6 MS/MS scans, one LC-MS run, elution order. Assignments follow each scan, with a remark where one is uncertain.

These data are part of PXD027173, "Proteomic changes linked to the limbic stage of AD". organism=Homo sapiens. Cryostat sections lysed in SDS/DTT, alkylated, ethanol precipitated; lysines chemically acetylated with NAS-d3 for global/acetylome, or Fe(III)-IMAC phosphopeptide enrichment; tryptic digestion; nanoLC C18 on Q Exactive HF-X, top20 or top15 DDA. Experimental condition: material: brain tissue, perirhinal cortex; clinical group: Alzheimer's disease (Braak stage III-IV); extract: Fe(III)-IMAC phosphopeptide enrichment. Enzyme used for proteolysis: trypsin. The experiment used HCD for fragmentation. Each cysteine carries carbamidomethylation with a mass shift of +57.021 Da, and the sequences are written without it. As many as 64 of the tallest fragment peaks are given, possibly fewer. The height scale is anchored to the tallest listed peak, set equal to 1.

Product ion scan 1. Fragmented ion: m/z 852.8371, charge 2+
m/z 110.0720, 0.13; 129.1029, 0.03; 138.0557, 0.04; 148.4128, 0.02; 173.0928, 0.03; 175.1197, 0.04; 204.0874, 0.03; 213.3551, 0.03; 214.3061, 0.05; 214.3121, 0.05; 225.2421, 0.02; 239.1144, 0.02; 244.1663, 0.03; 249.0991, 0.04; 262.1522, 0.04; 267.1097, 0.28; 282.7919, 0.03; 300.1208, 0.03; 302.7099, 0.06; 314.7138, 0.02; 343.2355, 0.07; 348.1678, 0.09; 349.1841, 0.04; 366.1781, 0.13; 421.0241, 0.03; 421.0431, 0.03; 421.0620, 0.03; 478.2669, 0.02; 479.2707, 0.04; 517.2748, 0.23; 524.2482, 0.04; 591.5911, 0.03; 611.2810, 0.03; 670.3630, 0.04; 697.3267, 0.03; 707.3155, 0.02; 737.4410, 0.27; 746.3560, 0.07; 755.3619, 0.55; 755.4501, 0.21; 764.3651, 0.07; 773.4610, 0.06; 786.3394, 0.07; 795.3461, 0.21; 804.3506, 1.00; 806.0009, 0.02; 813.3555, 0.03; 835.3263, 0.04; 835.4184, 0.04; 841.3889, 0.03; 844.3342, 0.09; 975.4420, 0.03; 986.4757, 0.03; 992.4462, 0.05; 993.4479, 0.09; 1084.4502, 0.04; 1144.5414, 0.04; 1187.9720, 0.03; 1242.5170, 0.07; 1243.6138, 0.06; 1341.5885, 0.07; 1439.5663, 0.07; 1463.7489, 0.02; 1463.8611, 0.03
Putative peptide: HEVSASTQS(+79.97)T(+79.97)PASSR - tentative, 45%; alternatively HEVSAST(+79.97)QST(+79.97)PASSR - doubtful, 35%; alternatively HEVSAST(+79.97)QS(+79.97)TPASSR - doubtful, 15%
Too few site-determining ions to place the modification firmly.
Identified fragments (first sequence):
m/z 110.0720, 0.13 imm H; 129.1029, 0.03 none; 138.0557, 0.04 none; 148.4128, 0.02 none; 173.0928, 0.03 none; 175.1197, 0.04 y1; 204.0874, 0.03 none; 213.3551, 0.03 none; 214.3061, 0.05 none; 214.3121, 0.05 none; 225.2421, 0.02 none; 239.1144, 0.02 a2; 244.1663, 0.03 none; 249.0991, 0.04 b2-H2O; 262.1522, 0.04 y2; 267.1097, 0.28 b2; 282.7919, 0.03 none; 300.1208, 0.03 none; 302.7099, 0.06 none; 314.7138, 0.02 none; 343.2355, 0.07 none; 348.1678, 0.09 b3-H2O; 349.1841, 0.04 y3; 366.1781, 0.13 b3; 421.0241, 0.03 none; 421.0431, 0.03 none; 421.0620, 0.03 none; 478.2669, 0.02 none; 479.2707, 0.04 none; 517.2748, 0.23 y5; 524.2482, 0.04 b5; 591.5911, 0.03 none; 611.2810, 0.03 b6; 670.3630, 0.04 none; 697.3267, 0.03 none; 707.3155, 0.02 none; 737.4410, 0.27 none; 746.3560, 0.07 none; 755.3619, 0.55 none; 755.4501, 0.21 none; 764.3651, 0.07 none; 773.4610, 0.06 none; 786.3394, 0.07 none; 795.3461, 0.21 none; 804.3506, 1.00 none; 806.0009, 0.02 none; 813.3555, 0.03 none; 835.3263, 0.04 none; 835.4184, 0.04 none; 841.3889, 0.03 none; 844.3342, 0.09 none; 975.4420, 0.03 none; 986.4757, 0.03 none; 992.4462, 0.05 none; 993.4479, 0.09 none; 1084.4502, 0.04 none; 1144.5414, 0.04 none; 1187.9720, 0.03 none; 1242.5170, 0.07 none; 1243.6138, 0.06 none; 1341.5885, 0.07 none; 1439.5663, 0.07 none; 1463.7489, 0.02 none; 1463.8611, 0.03 none

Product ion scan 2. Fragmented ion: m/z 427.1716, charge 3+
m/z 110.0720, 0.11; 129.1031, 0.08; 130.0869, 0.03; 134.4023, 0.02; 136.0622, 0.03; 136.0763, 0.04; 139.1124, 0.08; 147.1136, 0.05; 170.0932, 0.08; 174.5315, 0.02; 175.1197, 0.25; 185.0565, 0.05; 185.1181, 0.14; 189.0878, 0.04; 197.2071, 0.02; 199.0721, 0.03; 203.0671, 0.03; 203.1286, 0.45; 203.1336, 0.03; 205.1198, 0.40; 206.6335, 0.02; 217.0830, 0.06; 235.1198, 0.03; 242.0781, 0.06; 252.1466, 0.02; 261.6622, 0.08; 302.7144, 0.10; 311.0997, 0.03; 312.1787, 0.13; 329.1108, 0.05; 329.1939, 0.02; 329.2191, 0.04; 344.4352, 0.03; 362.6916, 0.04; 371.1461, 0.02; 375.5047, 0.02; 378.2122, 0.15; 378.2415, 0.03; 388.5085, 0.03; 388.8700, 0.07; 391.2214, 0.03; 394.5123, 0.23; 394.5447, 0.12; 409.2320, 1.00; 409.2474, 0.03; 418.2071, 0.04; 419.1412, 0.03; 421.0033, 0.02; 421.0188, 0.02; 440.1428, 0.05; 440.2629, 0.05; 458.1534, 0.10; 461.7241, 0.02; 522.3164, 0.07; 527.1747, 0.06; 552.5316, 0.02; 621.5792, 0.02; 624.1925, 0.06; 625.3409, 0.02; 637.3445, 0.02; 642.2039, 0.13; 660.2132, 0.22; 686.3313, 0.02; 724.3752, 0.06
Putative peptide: GSDS(+79.97)ESDLPHR - leaning, 80%; alternatively GS(+79.97)DSESDLPHR - doubtful, 15%
Too few site-determining ions to place the modification firmly.
Identified fragments (first sequence):
m/z 110.0720, 0.11 imm H; 129.1031, 0.08 none; 130.0869, 0.03 none; 134.4023, 0.02 none; 136.0622, 0.03 none; 136.0763, 0.04 none; 139.1124, 0.08 none; 147.1136, 0.05 none; 170.0932, 0.08 none; 174.5315, 0.02 none; 175.1197, 0.25 y1; 185.0565, 0.05 internal SD-H2O; 185.1181, 0.14 none; 189.0878, 0.04 internal ES-CO; 197.2071, 0.02 none; 199.0721, 0.03 internal ES-H2O; 203.0671, 0.03 internal SD; 203.1286, 0.45 none; 203.1336, 0.03 none; 205.1198, 0.40 y3(2+); 206.6335, 0.02 none; 217.0830, 0.06 internal ES; 235.1198, 0.03 internal PH; 242.0781, 0.06 b3-H2O; 252.1466, 0.02 none; 261.6622, 0.08 y4(2+); 302.7144, 0.10 none; 311.0997, 0.03 none; 312.1787, 0.13 y2; 329.1108, 0.05 b4-H3PO4; 329.1939, 0.02 none; 329.2191, 0.04 none; 344.4352, 0.03 none; 362.6916, 0.04 y6(2+); 371.1461, 0.02 none; 375.5047, 0.02 none; 378.2122, 0.15 none; 378.2415, 0.03 none; 388.5085, 0.03 none; 388.8700, 0.07 none; 391.2214, 0.03 y3-H2O; 394.5123, 0.23 prec-H3PO4(3+); 394.5447, 0.12 none; 409.2320, 1.00 y3; 409.2474, 0.03 none; 418.2071, 0.04 y7-H2O(2+); 419.1412, 0.03 none; 421.0033, 0.02 none; 421.0188, 0.02 none; 440.1428, 0.05 none; 440.2629, 0.05 none; 458.1534, 0.10 b5-H3PO4; 461.7241, 0.02 y8-H3PO4(2+); 522.3164, 0.07 y4; 527.1747, 0.06 none; 552.5316, 0.02 none; 621.5792, 0.02 none; 624.1925, 0.06 none; 625.3409, 0.02 none; 637.3445, 0.02 y5; 642.2039, 0.13 none; 660.2132, 0.22 b7-H3PO4; 686.3313, 0.02 none; 724.3752, 0.06 y6

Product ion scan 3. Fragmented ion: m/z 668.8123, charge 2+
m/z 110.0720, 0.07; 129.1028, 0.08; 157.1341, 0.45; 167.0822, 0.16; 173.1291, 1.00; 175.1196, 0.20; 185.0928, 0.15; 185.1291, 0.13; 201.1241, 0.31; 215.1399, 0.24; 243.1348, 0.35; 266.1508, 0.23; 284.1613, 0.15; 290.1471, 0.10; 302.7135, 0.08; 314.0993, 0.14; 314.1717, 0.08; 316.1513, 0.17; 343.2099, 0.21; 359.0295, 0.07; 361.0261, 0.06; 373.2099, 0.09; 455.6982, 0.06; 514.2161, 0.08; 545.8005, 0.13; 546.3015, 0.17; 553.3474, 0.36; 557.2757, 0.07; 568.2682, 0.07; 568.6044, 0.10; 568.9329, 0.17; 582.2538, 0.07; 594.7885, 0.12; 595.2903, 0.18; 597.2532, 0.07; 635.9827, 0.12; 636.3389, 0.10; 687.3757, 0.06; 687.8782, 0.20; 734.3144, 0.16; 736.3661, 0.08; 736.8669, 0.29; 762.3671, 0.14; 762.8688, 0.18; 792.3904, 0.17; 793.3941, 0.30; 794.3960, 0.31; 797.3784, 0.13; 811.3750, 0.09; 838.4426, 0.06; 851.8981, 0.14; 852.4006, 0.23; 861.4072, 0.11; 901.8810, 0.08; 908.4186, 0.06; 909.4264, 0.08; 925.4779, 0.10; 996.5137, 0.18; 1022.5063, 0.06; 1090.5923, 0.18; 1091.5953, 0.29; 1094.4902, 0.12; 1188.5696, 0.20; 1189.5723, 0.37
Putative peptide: LEAST(+79.97)SDPLPAR - tentative, 50%; alternatively LEASTS(+79.97)DPLPAR - tentative, 40%; alternatively LEAS(+79.97)TSDPLPAR - doubtful, 10%
Too few site-determining ions to place the modification firmly.
Identified fragments (first sequence):
m/z 110.0720, 0.07 none; 129.1028, 0.08 none; 157.1341, 0.45 none; 167.0822, 0.16 none; 173.1291, 1.00 none; 175.1196, 0.20 y1; 185.0928, 0.15 none; 185.1291, 0.13 none; 201.1241, 0.31 none; 215.1399, 0.24 a2; 243.1348, 0.35 b2; 266.1508, 0.23 none; 284.1613, 0.15 none; 290.1471, 0.10 none; 302.7135, 0.08 none; 314.0993, 0.14 none; 314.1717, 0.08 b3; 316.1513, 0.17 none; 343.2099, 0.21 y3; 359.0295, 0.07 none; 361.0261, 0.06 none; 373.2099, 0.09 none; 455.6982, 0.06 none; 514.2161, 0.08 none; 545.8005, 0.13 none; 546.3015, 0.17 none; 553.3474, 0.36 y5; 557.2757, 0.07 none; 568.2682, 0.07 none; 568.6044, 0.10 none; 568.9329, 0.17 none; 582.2538, 0.07 none; 594.7885, 0.12 none; 595.2903, 0.18 none; 597.2532, 0.07 none; 635.9827, 0.12 none; 636.3389, 0.10 none; 687.3757, 0.06 none; 687.8782, 0.20 none; 734.3144, 0.16 none; 736.3661, 0.08 none; 736.8669, 0.29 none; 762.3671, 0.14 none; 762.8688, 0.18 none; 792.3904, 0.17 none; 793.3941, 0.30 none; 794.3960, 0.31 none; 797.3784, 0.13 none; 811.3750, 0.09 none; 838.4426, 0.06 y8-H3PO4; 851.8981, 0.14 none; 852.4006, 0.23 none; 861.4072, 0.11 none; 901.8810, 0.08 none; 908.4186, 0.06 none; 909.4264, 0.08 none; 925.4779, 0.10 y9-H3PO4; 996.5137, 0.18 y10-H3PO4; 1022.5063, 0.06 none; 1090.5923, 0.18 none; 1091.5953, 0.29 none; 1094.4902, 0.12 y10; 1188.5696, 0.20 none; 1189.5723, 0.37 none

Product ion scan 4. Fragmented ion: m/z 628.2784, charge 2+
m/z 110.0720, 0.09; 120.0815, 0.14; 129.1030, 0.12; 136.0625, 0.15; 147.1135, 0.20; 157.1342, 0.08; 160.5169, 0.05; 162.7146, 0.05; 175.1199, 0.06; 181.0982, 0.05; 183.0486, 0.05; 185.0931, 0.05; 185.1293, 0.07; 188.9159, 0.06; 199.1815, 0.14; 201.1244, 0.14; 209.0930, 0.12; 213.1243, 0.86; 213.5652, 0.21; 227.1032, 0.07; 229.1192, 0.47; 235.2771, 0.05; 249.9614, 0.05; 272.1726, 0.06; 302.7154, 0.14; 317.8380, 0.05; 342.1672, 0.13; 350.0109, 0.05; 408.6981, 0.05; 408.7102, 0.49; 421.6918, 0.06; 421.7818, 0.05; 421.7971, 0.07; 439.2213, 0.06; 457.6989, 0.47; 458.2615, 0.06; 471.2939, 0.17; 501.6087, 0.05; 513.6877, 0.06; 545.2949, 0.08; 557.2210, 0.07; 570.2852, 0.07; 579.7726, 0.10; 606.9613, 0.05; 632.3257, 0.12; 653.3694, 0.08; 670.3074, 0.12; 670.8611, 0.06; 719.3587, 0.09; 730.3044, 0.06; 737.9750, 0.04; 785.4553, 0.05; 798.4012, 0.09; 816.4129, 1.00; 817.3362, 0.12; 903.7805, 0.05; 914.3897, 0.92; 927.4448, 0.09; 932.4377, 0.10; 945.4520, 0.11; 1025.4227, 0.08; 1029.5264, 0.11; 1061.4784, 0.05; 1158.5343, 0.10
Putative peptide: (+42.01)-AVEPSSSES(+79.97)IK - leaning, 70%; alternatively (+42.01)-AVEPSSS(+79.97)ESIK - doubtful, 25%
Too few site-determining ions to place the modification firmly.
Identified fragments (first sequence):
m/z 110.0720, 0.09 none; 120.0815, 0.14 none; 129.1030, 0.12 y1-H2O; 136.0625, 0.15 none; 147.1135, 0.20 y1; 157.1342, 0.08 none; 160.5169, 0.05 none; 162.7146, 0.05 none; 175.1199, 0.06 none; 181.0982, 0.05 none; 183.0486, 0.05 none; 185.0931, 0.05 internal PS; 185.1293, 0.07 a2; 188.9159, 0.06 none; 199.1815, 0.14 none; 201.1244, 0.14 internal VE-CO; 209.0930, 0.12 internal EP-H2O; 213.1243, 0.86 b2; 213.5652, 0.21 none; 227.1032, 0.07 internal EP; 229.1192, 0.47 internal VE; 235.2771, 0.05 none; 249.9614, 0.05 none; 272.1726, 0.06 none; 302.7154, 0.14 none; 317.8380, 0.05 none; 342.1672, 0.13 b3; 350.0109, 0.05 none; 408.6981, 0.05 none; 408.7102, 0.49 y8-H3PO4(2+); 421.6918, 0.06 none; 421.7818, 0.05 none; 421.7971, 0.07 none; 439.2213, 0.06 b4; 457.6989, 0.47 y8(2+); 458.2615, 0.06 y4-H3PO4; 471.2939, 0.17 none; 501.6087, 0.05 none; 513.6877, 0.06 none; 545.2949, 0.08 y5-H3PO4; 557.2210, 0.07 none; 570.2852, 0.07 none; 579.7726, 0.10 none; 606.9613, 0.05 none; 632.3257, 0.12 y6-H3PO4; 653.3694, 0.08 none; 670.3074, 0.12 none; 670.8611, 0.06 none; 719.3587, 0.09 y7-H3PO4; 730.3044, 0.06 y6; 737.9750, 0.04 none; 785.4553, 0.05 none; 798.4012, 0.09 none; 816.4129, 1.00 y8-H3PO4; 817.3362, 0.12 y7; 903.7805, 0.05 none; 914.3897, 0.92 y8; 927.4448, 0.09 none; 932.4377, 0.10 none; 945.4520, 0.11 y9-H3PO4; 1025.4227, 0.08 y9-H2O; 1029.5264, 0.11 none; 1061.4784, 0.05 none; 1158.5343, 0.10 none

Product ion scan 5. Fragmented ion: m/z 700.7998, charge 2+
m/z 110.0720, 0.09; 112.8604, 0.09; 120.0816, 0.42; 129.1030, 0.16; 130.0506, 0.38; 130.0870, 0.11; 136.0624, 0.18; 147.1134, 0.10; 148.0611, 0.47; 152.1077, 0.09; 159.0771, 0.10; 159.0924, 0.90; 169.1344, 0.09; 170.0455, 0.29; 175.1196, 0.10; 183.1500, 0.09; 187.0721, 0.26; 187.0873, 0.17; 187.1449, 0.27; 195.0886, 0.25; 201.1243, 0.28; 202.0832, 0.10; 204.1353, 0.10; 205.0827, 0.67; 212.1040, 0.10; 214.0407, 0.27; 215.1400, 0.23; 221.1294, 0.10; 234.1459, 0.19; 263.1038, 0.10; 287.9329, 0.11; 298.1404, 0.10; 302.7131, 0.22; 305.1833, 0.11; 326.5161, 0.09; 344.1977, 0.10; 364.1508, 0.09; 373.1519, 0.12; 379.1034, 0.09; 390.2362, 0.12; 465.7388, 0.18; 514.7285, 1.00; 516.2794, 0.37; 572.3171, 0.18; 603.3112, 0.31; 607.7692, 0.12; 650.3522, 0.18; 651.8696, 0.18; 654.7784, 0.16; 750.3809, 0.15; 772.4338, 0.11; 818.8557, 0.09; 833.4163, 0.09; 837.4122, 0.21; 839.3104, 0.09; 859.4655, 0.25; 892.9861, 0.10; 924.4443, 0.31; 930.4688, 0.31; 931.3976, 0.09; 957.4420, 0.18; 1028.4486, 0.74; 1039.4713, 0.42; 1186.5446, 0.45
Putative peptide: EGWPNS(+79.97)PYGVSK - confident, 99%
Theoretical neutral mass: 1399.5809 Da
Mass error: +2.9 ppm
Share of listed intensity explained: 34%
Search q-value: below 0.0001
Stretches of unproven order: E1-G2, N5-S6, P7-Y8, G9-V10
Identified fragments:
m/z 110.0720, 0.09 none; 112.8604, 0.09 none; 120.0816, 0.42 none; 129.1030, 0.16 y1-H2O; 130.0506, 0.38 none; 130.0870, 0.11 y1-NH3; 136.0624, 0.18 none; 147.1134, 0.10 y1; 148.0611, 0.47 none; 152.1077, 0.09 none; 159.0771, 0.10 a2; 159.0924, 0.90 imm W; 169.1344, 0.09 none; 170.0455, 0.29 none; 175.1196, 0.10 none; 183.1500, 0.09 none; 187.0721, 0.26 b2; 187.0873, 0.17 none; 187.1449, 0.27 none; 195.0886, 0.25 none; 201.1243, 0.28 none; 202.0832, 0.10 none; 204.1353, 0.10 none; 205.0827, 0.67 none; 212.1040, 0.10 none; 214.0407, 0.27 none; 215.1400, 0.23 none; 221.1294, 0.10 none; 234.1459, 0.19 y2; 263.1038, 0.10 none; 287.9329, 0.11 none; 298.1404, 0.10 none; 302.7131, 0.22 none; 305.1833, 0.11 none; 326.5161, 0.09 none; 344.1977, 0.10 none; 364.1508, 0.09 none; 373.1519, 0.12 b3; 379.1034, 0.09 internal PNS(+79.97); 390.2362, 0.12 y4; 465.7388, 0.18 y9-H3PO4(2+); 514.7285, 1.00 y9(2+); 516.2794, 0.37 none; 572.3171, 0.18 none; 603.3112, 0.31 none; 607.7692, 0.12 y10(2+); 650.3522, 0.18 y6; 651.8696, 0.18 none; 654.7784, 0.16 none; 750.3809, 0.15 none; 772.4338, 0.11 none; 818.8557, 0.09 none; 833.4163, 0.09 y8-H3PO4; 837.4122, 0.21 none; 839.3104, 0.09 none; 859.4655, 0.25 none; 892.9861, 0.10 none; 924.4443, 0.31 none; 930.4688, 0.31 y9-H3PO4; 931.3976, 0.09 y8; 957.4420, 0.18 none; 1028.4486, 0.74 y9; 1039.4713, 0.42 none; 1186.5446, 0.45 none
Probably mixed in: LTFDSSFSPNTGK, charge 2, m/z 700.84; its peaks: y2 (204.1353); b2 (215.1400); y3 (305.1833); y5 (516.2794); y6 (603.3112); y7 (750.3809); y8 (837.4122); y9 (924.4443); y10 (1039.4713); y11 (1186.5446)

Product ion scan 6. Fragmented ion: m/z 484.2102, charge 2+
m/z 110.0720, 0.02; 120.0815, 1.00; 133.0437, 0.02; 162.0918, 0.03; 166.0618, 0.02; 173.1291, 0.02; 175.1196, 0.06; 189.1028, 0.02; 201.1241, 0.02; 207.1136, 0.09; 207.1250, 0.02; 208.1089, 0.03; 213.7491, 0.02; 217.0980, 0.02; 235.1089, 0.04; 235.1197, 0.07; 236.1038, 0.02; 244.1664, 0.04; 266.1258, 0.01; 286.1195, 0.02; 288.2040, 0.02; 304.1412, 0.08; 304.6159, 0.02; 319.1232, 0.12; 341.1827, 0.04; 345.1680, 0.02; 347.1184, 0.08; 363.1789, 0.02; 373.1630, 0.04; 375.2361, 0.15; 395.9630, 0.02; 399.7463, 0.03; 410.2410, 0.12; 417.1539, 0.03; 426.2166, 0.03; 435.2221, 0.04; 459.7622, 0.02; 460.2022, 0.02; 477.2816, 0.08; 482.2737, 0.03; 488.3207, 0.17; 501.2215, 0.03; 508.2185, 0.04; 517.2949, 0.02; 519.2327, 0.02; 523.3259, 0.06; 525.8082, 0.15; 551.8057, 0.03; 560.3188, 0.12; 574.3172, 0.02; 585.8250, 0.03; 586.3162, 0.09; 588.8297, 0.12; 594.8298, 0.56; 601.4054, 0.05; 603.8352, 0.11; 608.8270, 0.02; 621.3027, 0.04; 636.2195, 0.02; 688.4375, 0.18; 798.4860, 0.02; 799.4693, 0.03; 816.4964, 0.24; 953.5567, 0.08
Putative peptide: CWIPS(+79.97)PK - fairly confident, 90%
Theoretical neutral mass: 966.4034 Da
Mass error: +2.5 ppm
Share of listed intensity explained: 12%
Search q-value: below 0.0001
Stretches of unproven order: C1-W2, P4-S5, P6-K7
Identified fragments:
m/z 110.0720, 0.02 none; 120.0815, 1.00 none; 133.0437, 0.02 a1; 162.0918, 0.03 none; 166.0618, 0.02 none; 173.1291, 0.02 none; 175.1196, 0.06 none; 189.1028, 0.02 none; 201.1241, 0.02 none; 207.1136, 0.09 none; 207.1250, 0.02 none; 208.1089, 0.03 none; 213.7491, 0.02 none; 217.0980, 0.02 none; 235.1089, 0.04 none; 235.1197, 0.07 none; 236.1038, 0.02 none; 244.1664, 0.04 y2; 266.1258, 0.01 none; 286.1195, 0.02 none; 288.2040, 0.02 none; 304.1412, 0.08 none; 304.6159, 0.02 none; 319.1232, 0.12 a2; 341.1827, 0.04 none; 345.1680, 0.02 none; 347.1184, 0.08 b2; 363.1789, 0.02 none; 373.1630, 0.04 none; 375.2361, 0.15 none; 395.9630, 0.02 none; 399.7463, 0.03 none; 410.2410, 0.12 y4-H3PO4; 417.1539, 0.03 none; 426.2166, 0.03 none; 435.2221, 0.04 prec-H3PO4(2+); 459.7622, 0.02 none; 460.2022, 0.02 b3; 477.2816, 0.08 none; 482.2737, 0.03 none; 488.3207, 0.17 none; 501.2215, 0.03 none; 508.2185, 0.04 y4; 517.2949, 0.02 none; 519.2327, 0.02 none; 523.3259, 0.06 y5-H3PO4; 525.8082, 0.15 none; 551.8057, 0.03 none; 560.3188, 0.12 none; 574.3172, 0.02 none; 585.8250, 0.03 none; 586.3162, 0.09 none; 588.8297, 0.12 none; 594.8298, 0.56 none; 601.4054, 0.05 none; 603.8352, 0.11 none; 608.8270, 0.02 none; 621.3027, 0.04 y5; 636.2195, 0.02 none; 688.4375, 0.18 none; 798.4860, 0.02 none; 799.4693, 0.03 none; 816.4964, 0.24 none; 953.5567, 0.08 none